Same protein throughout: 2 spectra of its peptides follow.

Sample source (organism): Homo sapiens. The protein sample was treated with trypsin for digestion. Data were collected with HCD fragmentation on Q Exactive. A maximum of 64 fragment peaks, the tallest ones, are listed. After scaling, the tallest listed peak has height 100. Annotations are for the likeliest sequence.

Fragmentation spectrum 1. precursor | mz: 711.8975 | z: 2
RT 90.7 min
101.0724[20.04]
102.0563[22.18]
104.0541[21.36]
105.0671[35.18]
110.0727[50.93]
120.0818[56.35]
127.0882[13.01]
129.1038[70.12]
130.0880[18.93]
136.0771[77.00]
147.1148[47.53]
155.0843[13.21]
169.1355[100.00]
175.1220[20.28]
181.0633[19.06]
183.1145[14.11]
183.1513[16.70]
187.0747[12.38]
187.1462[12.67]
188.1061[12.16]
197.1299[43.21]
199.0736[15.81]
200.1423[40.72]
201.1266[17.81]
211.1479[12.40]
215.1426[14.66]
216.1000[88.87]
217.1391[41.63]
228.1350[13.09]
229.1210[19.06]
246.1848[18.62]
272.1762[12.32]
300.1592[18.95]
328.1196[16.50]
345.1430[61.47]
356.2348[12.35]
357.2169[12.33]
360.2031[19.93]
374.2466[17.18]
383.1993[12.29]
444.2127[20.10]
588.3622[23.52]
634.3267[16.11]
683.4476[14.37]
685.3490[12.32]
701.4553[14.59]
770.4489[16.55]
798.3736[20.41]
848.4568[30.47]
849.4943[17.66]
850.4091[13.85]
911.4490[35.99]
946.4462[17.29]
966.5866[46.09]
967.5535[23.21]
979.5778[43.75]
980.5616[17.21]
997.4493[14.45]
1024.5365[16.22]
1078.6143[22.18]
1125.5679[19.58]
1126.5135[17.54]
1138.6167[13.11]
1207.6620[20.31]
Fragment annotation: 147.1148 [y1 +K], 246.1848 [y2 +V], 374.2466 [y3 +Q], 588.3622 [y5 +TI], 701.4553 [y6 +L], 979.5778 [y8 +MF], 1078.6143 [y9 +V], 1207.6620 [y10 +E], 216.1000 [b2 +SQ], 345.1430 [b3 +E], 444.2127 [b4 +V], 129.1038 [y1-18], 130.0880 [y1-17], 356.2348 [y3-18], 357.2169 [y3-17], 683.4476 [y6-18], 199.0736 [b2-17], 328.1196 [b3-17], 188.1061 [a2], 101.0724 [Q immonium], 102.0563 [E immonium], 104.0541 [M immonium], 120.0818 [F immonium]
Best hit: SQEVMFLTIQVK 99%

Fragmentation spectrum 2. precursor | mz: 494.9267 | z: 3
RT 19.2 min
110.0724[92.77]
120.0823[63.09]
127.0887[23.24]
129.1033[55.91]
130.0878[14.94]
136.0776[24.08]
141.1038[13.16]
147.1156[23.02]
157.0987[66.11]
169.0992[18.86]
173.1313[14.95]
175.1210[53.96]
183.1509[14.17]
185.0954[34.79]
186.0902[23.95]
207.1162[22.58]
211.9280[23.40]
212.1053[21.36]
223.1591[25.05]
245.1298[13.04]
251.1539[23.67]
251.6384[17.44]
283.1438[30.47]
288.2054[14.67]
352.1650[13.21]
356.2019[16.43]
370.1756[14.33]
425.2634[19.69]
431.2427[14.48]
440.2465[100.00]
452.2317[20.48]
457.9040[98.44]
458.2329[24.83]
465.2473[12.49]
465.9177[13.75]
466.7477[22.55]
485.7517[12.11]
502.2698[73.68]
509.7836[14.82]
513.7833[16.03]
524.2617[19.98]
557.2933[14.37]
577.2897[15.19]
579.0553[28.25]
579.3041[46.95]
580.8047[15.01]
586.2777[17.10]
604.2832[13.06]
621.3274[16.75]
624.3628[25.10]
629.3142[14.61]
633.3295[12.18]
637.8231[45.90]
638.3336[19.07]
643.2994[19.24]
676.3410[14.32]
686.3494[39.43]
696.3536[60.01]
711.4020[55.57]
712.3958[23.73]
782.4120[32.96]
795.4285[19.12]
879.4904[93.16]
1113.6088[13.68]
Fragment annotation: 175.1210 [y1 +R], 288.2054 [y2 +L], 425.2634 [y3 +H], 624.3628 [y5 +QA], 711.4020 [y6 +S], 356.2019 [y6^2+], 879.4904 [y8 +PA], 440.2465 [y8^2+], 513.7833 [y9^2+ +F], 557.2933 [y10^2+ +S], 621.3274 [y11^2+ +Q], 185.0954 [b2 +SP], 370.1756 [b4 +GQ], 604.2832 [b6 +SF], 431.2427 [y8-18^2+], 352.1650 [b4-18], 157.0987 [a2], 141.1038 [int(PA-28)], 169.0992 [int(PA)], 186.0902 [int(GQ)], 223.1591 [int(HL-28)], 245.1298 [int(FP)], 251.1539 [int(HL)], 283.1438 [int(PGQ)], 110.0724 [H immonium], 120.0823 [F immonium]
Best hit: SPGQSFPASQAHLR 99%

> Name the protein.
Alpha-2-macroglobulin (A2M, Q7SIH1, Bos taurus).